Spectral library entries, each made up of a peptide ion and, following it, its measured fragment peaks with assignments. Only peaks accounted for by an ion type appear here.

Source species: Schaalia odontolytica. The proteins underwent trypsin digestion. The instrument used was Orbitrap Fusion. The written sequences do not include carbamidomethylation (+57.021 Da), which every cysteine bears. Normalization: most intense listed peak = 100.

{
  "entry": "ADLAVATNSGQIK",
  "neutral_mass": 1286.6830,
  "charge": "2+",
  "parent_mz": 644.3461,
  "mz_array": [917.504,300.155,747.398,988.544,371.191,646.350,147.112],
  "intensity_array": [100,46,44,30,16,13,7],
  "ann": ["y9","b3","y7","y10","b4","y6","y1"]
}
Probability: 99%